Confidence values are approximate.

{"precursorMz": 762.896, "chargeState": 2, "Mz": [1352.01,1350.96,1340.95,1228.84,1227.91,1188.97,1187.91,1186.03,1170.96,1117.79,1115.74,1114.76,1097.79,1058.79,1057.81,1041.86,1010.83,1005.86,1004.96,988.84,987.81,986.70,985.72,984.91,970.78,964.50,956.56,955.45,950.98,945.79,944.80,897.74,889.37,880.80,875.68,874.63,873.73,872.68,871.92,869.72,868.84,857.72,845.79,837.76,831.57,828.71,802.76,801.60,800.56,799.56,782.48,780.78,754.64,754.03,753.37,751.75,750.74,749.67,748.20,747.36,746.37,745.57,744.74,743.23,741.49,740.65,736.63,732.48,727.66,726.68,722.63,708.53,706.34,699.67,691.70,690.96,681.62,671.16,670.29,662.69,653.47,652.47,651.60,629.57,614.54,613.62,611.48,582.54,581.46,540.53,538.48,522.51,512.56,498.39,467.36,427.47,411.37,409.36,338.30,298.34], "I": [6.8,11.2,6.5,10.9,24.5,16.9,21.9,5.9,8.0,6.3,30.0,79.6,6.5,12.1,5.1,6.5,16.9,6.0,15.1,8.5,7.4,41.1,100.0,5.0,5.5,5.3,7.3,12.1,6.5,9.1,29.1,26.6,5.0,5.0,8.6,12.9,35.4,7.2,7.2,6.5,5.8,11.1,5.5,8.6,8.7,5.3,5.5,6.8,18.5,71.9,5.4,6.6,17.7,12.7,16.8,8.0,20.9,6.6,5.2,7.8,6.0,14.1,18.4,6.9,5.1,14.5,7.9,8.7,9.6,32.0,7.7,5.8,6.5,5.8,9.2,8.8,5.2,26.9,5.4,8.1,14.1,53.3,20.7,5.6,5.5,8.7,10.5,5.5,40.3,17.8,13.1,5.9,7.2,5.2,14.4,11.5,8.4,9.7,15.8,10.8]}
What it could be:
  IALLEWFANEYR (99%)
Modifications: none; Chemical formula: C73H105N17O19; Bond coverage: 10 of 11; Residues whose order the peaks leave open: I1-A2
Interpreted peaks: 985.72 y7, 1114.76 y8, 799.56 y6, 652.47 y5, 986.70 y7 isotope, 581.46 y4, 873.73 b7, 726.68 b6, 1115.74 y8 isotope, 944.80 b8, 671.16 y10(2+), 1227.91 y9, 1187.91 b10, 800.56 y6 isotope, 540.53 b5, 1188.97 b10 isotope, 338.30 y2, 467.36 y3, 653.47 y5 isotope, 874.63 b7 isotope, 754.03 parent-H2O(2+), 1058.79 b9, 1350.96 b11, 1228.84 y9 isotope, 298.34 b3, 727.66 b6 isotope, 945.79 b8 isotope, 512.56 a5, 1352.01 b11 isotope, 1041.86 b9-NH3, 1340.95 y10, 1097.79 y8-NH3, 522.51 b5-H2O, 582.54 y4 isotope

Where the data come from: The material is from Selaginella moellendorffii. Recorded for this sample: run type: fraction series; material: green tissue; extract: native protein extract, size exclusion chromatography; fraction: SEC fraction 23. Enzymatic digestion was performed using trypsin. MS/MS acquired on Orbitrap Fusion Lumos. Low-resolution MS/MS; allow 0.5 m/z on fragment masses.